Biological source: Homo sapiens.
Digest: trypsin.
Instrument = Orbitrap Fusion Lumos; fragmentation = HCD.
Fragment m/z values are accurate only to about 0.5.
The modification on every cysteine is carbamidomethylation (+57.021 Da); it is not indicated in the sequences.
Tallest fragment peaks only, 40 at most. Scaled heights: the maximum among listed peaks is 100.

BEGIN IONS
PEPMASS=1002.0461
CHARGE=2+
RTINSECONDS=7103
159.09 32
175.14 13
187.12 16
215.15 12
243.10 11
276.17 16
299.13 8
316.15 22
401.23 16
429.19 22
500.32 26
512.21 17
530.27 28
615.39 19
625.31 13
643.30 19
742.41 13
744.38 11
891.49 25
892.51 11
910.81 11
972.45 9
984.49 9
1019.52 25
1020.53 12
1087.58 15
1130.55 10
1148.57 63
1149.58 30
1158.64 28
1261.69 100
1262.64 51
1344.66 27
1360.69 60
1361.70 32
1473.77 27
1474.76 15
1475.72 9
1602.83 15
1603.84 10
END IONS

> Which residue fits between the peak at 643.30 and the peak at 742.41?
gap=99.11; residue=valine (V); residue mass=99.07

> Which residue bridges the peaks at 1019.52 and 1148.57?
That is a gap of 129.05, so it matches glutamate (E) (residue mass 129.04).

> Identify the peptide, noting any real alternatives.
TLWELVIEQFEDLLVR
Reliability: very strong, 99%

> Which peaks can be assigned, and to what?
159.09 Imm-W, 175.14 y1, 187.12 a2, 215.15 b2, 401.23 b3, 500.32 y4, 512.21 b4-H2O, 530.27 b4, 615.39 y5, 625.31 b5-H2O, 643.30 b5, 742.41 b6, 744.38 y6, 891.49 y7, 892.51 y7 iso1, 984.49 b8, 1019.52 y8, 1020.53 y8 iso1, 1130.55 y9-H2O, 1148.57 y9, 1149.58 y9 iso1, 1261.69 y10, 1262.64 y10 iso1, 1360.69 y11, 1361.70 y11 iso1, 1473.77 y12, 1474.76 y12 iso1, 1602.83 y13, 1603.84 y13 iso1

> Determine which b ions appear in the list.
b2, b3, b4, b5, b6 and b8.